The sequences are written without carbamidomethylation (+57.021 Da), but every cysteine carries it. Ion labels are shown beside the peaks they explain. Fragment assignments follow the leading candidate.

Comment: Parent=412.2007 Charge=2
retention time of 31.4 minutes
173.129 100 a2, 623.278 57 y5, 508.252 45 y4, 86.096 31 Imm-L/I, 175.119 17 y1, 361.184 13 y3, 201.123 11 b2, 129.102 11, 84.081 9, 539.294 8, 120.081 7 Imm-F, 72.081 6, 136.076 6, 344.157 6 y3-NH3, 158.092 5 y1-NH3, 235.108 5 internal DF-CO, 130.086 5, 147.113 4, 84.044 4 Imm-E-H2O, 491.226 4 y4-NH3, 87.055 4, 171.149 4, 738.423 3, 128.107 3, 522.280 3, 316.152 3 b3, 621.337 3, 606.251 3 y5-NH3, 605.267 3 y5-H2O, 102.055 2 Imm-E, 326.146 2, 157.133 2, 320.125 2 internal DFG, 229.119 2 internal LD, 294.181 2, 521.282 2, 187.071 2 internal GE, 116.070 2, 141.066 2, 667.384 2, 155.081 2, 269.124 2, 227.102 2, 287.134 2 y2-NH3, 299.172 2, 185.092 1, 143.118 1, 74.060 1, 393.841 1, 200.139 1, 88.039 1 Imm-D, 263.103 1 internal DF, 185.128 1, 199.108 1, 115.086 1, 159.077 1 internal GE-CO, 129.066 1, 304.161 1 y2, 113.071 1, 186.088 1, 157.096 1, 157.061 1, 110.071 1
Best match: SLDFGER
Confidence in the match: 0.99
Elemental formula: C35H54N10O13 | Theoretical neutral mass: 822.3872 Da | Bonds covered: 5 of 6 | Measured neutral mass: 822.387 Da

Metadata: The sample was taken from Lathyrus oleraceus. Sample conditions: material: chloroplast membrane fraction; extract: sucrose gradient membrane fraction, in-gel tryptic digest. Protease: trypsin. Recorded on Orbitrap Eclipse.